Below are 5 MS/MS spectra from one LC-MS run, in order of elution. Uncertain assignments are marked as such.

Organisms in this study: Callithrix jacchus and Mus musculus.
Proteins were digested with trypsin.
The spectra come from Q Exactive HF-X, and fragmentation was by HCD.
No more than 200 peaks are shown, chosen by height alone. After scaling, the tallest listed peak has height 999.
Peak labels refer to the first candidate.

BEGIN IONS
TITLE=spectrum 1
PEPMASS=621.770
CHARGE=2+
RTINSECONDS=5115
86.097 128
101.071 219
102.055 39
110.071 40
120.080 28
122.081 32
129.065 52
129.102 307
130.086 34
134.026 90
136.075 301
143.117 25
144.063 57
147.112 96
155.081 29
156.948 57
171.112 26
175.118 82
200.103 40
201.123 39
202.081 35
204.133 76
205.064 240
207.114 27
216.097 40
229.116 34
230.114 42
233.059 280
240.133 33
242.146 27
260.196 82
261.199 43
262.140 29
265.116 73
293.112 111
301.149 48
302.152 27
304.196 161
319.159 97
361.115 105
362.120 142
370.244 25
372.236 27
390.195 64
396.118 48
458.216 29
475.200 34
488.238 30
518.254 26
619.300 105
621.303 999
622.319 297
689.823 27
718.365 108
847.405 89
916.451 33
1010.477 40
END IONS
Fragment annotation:
y1 +K 147.11
y2 +G 204.13
y3 +N(deam) 319.16
y4 +A 390.20
y5 +Q 518.25
y6 +T 619.30
y7 +V 718.37
y8 +E 847.41
y9 +Y 1010.48
b2 +C(cm)A 233.06
b3 +Y 396.12
y1-H2O 129.10
y1-NH3 130.09
y6-H2O^2 301.15
a1 134.03
a2 205.06
internal QA 200.10
internal VT 201.12
internal EV 229.12
internal TQ 230.11
internal YE-CO 265.12
internal YE 293.11
imm. Q 101.07
imm. E 102.06
imm. Y 136.08
Rank 1: C(cm)AYEVTQAN(deam)GK
Posterior probability: 0.98
Mods: carboxymethylation on C1 and deamidation on N9
Monoisotopic mass: 1241.5234 Da
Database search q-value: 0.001
Residues whose order the peaks leave open: C1-A2

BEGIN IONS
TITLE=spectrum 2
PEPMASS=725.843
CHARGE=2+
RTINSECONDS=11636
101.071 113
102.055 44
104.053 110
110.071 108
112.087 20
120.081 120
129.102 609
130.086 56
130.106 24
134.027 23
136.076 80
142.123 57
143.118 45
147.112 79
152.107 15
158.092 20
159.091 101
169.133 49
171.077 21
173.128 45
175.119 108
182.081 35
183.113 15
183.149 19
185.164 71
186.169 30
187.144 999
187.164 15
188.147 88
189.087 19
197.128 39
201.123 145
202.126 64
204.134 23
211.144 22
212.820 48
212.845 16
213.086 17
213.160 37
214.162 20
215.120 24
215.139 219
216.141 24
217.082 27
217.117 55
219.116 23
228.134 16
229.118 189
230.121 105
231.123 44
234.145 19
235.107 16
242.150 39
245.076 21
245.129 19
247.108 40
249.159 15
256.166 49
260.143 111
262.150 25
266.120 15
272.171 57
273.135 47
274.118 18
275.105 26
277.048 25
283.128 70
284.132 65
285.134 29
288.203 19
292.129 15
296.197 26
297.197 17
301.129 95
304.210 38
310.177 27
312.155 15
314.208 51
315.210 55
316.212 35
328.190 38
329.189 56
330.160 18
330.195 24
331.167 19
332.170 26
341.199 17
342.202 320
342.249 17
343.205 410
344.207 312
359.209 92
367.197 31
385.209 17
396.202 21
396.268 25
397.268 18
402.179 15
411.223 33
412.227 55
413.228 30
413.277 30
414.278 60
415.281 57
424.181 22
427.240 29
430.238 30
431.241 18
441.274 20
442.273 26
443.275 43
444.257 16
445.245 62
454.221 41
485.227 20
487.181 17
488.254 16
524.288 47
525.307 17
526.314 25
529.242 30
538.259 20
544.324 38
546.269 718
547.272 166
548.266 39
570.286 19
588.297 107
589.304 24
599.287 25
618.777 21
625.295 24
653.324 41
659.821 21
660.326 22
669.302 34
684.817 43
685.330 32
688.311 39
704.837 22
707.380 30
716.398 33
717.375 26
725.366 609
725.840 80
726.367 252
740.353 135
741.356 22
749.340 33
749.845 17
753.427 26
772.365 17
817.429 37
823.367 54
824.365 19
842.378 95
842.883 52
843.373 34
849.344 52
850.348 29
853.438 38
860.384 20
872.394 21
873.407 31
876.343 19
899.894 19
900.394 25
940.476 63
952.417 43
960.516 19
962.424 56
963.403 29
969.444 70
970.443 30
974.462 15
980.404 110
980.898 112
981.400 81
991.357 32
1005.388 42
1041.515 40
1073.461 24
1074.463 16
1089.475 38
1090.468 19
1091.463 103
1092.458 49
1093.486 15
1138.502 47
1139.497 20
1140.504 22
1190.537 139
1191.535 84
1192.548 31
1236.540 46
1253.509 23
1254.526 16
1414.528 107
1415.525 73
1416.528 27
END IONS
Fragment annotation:
y1 +K 147.11
y2 +Y 310.18
y3 +G 367.20
y4 +S 454.22
y7 +C(cm)SF 849.34
y8 +L 962.42
y9 +E 1091.46
y10 +V 1190.54
y11^2 +K 659.82
b2 +MK 260.14
b3 +V 359.21
b4 +E 488.25
b10 1140.50
y1-H2O 129.10
y1-NH3 130.09
y9-H2O 1073.46
b3-H2O 341.20
imm. E 102.06
imm. M 104.05
imm. F 120.08
imm. Y 136.08
y1-H2O M+1 130.11
y11^2 M+1 660.33
y7 M+1 850.35
y9-H2O M+1 1074.46
y9 M+1 1092.46
y10 M+1 1191.54
y10 M+2 1192.55
Rank 1: MKVELC(cm)SFSGYK via the M+1 peak
Posterior probability: 0.90
Mods: carboxymethylation on C6
Monoisotopic mass: 1448.6680 Da
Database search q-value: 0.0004
Residues whose order the peaks leave open: C6-F8

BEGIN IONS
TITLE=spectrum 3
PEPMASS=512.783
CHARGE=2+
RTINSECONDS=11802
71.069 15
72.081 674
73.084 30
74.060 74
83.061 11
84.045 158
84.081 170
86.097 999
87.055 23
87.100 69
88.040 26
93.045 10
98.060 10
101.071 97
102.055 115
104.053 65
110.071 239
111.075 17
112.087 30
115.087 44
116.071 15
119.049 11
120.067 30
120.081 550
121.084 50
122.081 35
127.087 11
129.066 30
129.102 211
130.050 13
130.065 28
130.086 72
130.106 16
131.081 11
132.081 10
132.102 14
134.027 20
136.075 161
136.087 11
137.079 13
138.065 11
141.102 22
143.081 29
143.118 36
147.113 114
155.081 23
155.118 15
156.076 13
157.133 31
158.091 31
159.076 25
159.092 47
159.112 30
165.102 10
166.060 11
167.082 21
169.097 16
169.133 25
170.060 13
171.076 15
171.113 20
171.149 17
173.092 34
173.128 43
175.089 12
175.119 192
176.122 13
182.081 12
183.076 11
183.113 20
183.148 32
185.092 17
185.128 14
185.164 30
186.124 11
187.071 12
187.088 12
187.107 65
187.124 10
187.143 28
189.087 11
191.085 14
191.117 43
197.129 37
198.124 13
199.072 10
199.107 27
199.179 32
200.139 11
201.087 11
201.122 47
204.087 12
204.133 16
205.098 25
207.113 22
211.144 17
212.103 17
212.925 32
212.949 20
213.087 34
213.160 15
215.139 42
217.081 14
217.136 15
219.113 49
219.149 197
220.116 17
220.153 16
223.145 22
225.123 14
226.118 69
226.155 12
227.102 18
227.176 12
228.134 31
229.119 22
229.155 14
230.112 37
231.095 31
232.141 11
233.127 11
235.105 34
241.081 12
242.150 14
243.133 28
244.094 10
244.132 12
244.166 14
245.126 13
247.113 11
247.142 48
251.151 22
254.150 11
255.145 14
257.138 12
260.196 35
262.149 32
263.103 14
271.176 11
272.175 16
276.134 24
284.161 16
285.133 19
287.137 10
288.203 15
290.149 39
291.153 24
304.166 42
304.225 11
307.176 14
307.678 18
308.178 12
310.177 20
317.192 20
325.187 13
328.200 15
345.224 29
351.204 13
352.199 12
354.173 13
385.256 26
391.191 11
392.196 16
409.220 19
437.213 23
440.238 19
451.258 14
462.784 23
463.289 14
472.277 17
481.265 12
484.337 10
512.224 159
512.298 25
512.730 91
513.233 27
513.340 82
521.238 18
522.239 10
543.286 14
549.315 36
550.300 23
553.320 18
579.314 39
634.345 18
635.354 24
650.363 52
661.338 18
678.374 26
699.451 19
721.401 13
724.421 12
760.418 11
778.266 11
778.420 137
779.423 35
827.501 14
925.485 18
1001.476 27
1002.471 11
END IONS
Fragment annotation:
y1 +R 175.12
y2 +G 232.14
y3 +L 345.22
y5 +GF 549.32
y6 +T 650.36
y7 +A 721.40
y8 +G 778.42
y9 +F 925.49
b2 +VF 247.14
b3 +G 304.17
y1-NH3 158.09
y3-NH3 328.20
y7-H2O^2 352.20
y8-H2O 760.42
a2 219.15
internal GA-CO 101.07
internal GA 129.07
internal TG-CO 131.08
internal LG-CO 143.12
internal AT-H2O 155.08
internal TG 159.08
internal LG 171.11
internal AT 173.09
internal FG 205.10
internal GAT-H2O 212.10
internal GAT 230.11
internal FGA 276.13
internal GATG 287.14
imm. V 72.08
imm. T 74.06
imm. L/I 86.10
imm. R-NH3 112.09
imm. F 120.08
imm. V M+1 73.08
imm. L/I M+1 87.10
imm. F M+1 121.08
y1 M+1 176.12
a2 M+1 220.15
y8 M+1 779.42
Rank 1: VFGATGFLGR
Posterior probability: 0.75

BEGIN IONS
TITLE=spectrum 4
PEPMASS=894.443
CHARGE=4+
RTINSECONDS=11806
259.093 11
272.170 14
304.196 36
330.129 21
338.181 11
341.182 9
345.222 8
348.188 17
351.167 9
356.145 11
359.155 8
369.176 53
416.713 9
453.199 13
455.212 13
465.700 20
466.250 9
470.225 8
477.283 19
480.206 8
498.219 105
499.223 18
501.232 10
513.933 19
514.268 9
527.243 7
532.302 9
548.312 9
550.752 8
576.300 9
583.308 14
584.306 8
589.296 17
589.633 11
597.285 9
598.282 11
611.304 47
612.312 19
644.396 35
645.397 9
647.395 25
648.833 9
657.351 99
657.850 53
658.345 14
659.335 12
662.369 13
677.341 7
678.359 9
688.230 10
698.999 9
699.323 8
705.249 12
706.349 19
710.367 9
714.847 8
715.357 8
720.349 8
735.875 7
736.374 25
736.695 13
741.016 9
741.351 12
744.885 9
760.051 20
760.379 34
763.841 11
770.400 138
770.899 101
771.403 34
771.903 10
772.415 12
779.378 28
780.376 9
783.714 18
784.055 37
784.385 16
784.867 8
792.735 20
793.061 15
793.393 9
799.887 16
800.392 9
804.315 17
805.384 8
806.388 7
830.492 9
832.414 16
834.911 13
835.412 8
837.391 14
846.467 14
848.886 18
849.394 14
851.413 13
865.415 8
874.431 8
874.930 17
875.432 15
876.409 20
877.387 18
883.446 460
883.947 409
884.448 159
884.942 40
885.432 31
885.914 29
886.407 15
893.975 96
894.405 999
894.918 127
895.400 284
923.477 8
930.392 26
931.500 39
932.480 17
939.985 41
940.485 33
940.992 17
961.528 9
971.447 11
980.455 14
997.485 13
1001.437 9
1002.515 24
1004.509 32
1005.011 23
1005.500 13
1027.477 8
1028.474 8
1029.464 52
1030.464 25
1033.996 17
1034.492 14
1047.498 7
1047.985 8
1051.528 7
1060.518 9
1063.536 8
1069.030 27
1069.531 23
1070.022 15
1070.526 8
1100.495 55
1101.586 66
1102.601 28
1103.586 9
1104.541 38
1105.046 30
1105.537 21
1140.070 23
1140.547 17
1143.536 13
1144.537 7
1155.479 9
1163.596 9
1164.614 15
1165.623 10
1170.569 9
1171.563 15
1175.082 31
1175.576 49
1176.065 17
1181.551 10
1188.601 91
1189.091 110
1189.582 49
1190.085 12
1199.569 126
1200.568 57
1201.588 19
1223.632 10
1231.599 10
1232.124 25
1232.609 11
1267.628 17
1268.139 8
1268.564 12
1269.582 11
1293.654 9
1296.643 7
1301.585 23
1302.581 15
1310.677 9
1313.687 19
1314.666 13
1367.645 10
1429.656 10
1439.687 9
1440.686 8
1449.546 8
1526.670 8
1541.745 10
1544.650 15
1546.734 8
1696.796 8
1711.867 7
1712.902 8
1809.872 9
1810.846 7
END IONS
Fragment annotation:
y2 +PR 272.17
y5 +SFR 662.37
y11 1313.69
y11^2 657.35
y13^2 +PE 770.40
y13^3 513.93
y14^2 +E 834.91
y15^2 +P 883.45
y15^3 589.30
y16^2 +I 939.99
y17^2 +E 1004.51
y18^2 +E 1069.03
y19^2 +A 1104.54
y19^3 736.70
y20^2 +A 1140.07
y20^3 760.38
y21^2 +P 1188.60
y21^3 792.74
y27^2 1541.75
y28^3 +P 1060.52
b9 971.45
b10 +E 1100.50
b10^2 550.75
b11 +V 1199.57
b12 +P 1296.64
b13 +A 1367.65
b16 +AEE 1696.80
b16^2 848.89
b17 +I 1809.87
y11-NH3^2 648.83
y15-H2O^2 874.43
y15-NH3^2 874.93
y23-H2O^2 1293.65
b7-H3PO4 647.40
b10-H3PO4 1002.52
b11-H3PO4 1101.59
b11-H2O 1181.55
b17-H3PO4 1711.87
b22-NH3^2 1171.56
internal EE 259.09
internal AEE 330.13
internal PEE 356.15
internal PAAE 369.18
internal PEPE 453.20
internal PEEV 455.21
internal PAAEE 498.22
internal PAAEEI 611.30
internal PAT(ph)PEE 705.25
internal PAAEE M+1 499.22
y13^3 M+1 514.27
y15^3 M+1 589.63
internal PAAEEI M+1 612.31
y11^2 M+1 657.85
y11^2 M+2 658.35
y13^2 M+1 770.90
y13^2 M+2 771.40
y13^2 M+3 771.90
y14^2 M+1 835.41
b16^2 M+1 849.39
y15-NH3^2 M+1 875.43
y15^2 M+1 883.95
y15^2 M+2 884.45
y15^2 M+3 884.94
y16^2 M+1 940.49
y16^2 M+2 940.99
y17^2 M+1 1005.01
y18^2 M+1 1069.53
y19^2 M+1 1105.05
b11 M+1 1200.57
Rank 1: VAPKPAT(ph)PEEVPAAEEIPEPEPPKAEESFRPR
Posterior probability: 0.90
Mods: phosphorylation on T7
Monoisotopic mass: 3573.7392 Da
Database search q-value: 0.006
Residues whose order the peaks leave open: V1-K4, A6-E9, P20-E21, P22-E27, S28-R30, P31-R32

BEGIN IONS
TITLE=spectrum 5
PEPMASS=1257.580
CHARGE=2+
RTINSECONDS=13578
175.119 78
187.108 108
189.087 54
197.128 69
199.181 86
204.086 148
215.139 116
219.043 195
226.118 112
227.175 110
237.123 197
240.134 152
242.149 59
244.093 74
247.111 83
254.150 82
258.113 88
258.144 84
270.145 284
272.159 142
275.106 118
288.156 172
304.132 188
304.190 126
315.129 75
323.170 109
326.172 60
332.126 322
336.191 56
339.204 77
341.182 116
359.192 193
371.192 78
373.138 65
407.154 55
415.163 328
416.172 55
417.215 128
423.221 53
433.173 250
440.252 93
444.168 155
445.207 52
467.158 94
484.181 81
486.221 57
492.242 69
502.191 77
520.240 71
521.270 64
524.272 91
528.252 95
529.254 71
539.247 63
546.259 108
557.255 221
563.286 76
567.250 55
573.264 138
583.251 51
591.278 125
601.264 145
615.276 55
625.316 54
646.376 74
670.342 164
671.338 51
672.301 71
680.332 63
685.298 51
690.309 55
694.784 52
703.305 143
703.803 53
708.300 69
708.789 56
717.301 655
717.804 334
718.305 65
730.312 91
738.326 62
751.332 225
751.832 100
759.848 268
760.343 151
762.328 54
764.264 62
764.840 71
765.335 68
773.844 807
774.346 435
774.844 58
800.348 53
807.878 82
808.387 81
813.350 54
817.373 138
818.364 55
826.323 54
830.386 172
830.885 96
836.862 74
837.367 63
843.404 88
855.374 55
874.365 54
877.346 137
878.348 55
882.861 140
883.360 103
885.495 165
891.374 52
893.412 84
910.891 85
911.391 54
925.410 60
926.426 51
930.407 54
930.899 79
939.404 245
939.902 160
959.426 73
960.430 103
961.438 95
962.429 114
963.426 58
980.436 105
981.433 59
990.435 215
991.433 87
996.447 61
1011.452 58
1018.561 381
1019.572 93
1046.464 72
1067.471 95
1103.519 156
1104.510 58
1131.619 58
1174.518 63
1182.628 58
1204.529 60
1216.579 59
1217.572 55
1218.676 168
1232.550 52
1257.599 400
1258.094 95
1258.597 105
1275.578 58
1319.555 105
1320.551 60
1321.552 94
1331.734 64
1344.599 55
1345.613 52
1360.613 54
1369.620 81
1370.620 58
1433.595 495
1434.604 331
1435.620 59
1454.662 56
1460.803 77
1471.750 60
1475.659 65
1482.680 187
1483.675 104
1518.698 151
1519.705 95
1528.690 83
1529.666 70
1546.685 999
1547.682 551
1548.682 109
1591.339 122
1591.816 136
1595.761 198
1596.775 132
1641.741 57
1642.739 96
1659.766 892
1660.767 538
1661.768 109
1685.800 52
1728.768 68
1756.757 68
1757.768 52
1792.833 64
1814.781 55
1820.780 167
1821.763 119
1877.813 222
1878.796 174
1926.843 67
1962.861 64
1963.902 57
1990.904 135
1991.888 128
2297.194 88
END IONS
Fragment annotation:
y2 +AF 237.12
y3 +V 336.19
y4 +S 423.22
y5 +T 524.27
b3 +ADQ 315.13
b4 +E 444.17
b5 +L 557.26
b6 +L 670.34
b7 +M(ox) 817.37
b8 +Y 980.44
b9 +S 1067.47
b10 +H 1204.53
b11 +D 1319.56
b12 +N 1433.60
b12^2 717.30
b13 +I 1546.69
b13^2 773.84
b14 +I 1659.77
b14^2 830.39
b15 +C(cm) 1820.78
b15^2 910.89
b16 +G 1877.81
b16^2 939.40
b17 +I 1990.90
b18^2 +T 1046.46
b5-H2O 539.25
b7-NH3 800.35
b8-H2O 962.43
b12-H2O^2 708.30
b12-NH3^2 708.79
b13-CH4SO 1482.68
b13-NH3 1529.67
b13-H2O^2 764.84
b14-CH4SO 1595.76
b14-H2O 1641.74
b14-NH3 1642.74
b16-H2O^2 930.41
b16-NH3^2 930.90
internal SV 187.11
internal TS 189.09
internal IT-H2O 197.13
internal LL-CO 199.18
internal IT 215.14
internal C(cm)G 219.04
internal LL 227.18
internal SVA-H2O 240.13
internal DQ 244.09
internal IC(cm)-CO 247.11
internal GIT-H2O 254.15
internal SVA 258.14
internal TSV-H2O 270.15
internal GIT 272.16
internal IC(cm) 275.11
internal TSV 288.16
internal IC(cm)G 332.13
internal GITS 359.19
internal QEL 371.19
internal DQE 373.14
internal C(cm)GIT 433.17
internal IIC(cm)G 445.21
internal DQEL 486.22
b12^2 M+1 717.80
b12^2 M+2 718.31
b13^2 M+1 774.35
b13^2 M+2 774.84
b14^2 M+1 830.89
b15^2 M+1 911.39
b16^2 M+1 939.90
b8-H2O M+1 963.43
b8 M+1 981.43
b11 M+1 1320.55
b11 M+2 1321.55
b12 M+1 1434.60
b13-CH4SO M+1 1483.68
b13 M+1 1547.68
b13 M+2 1548.68
b14-CH4SO M+1 1596.78
b14 M+1 1660.77
b14 M+2 1661.77
Rank 1: ADQELLM(ox)YSHDNIIC(cm)GITSVAF
Posterior probability: 0.99
Mods: oxidation on M7 and carboxymethylation on C15
Monoisotopic mass: 2513.1454 Da
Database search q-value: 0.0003
Residues whose order the peaks leave open: A1-Q3, A21-F22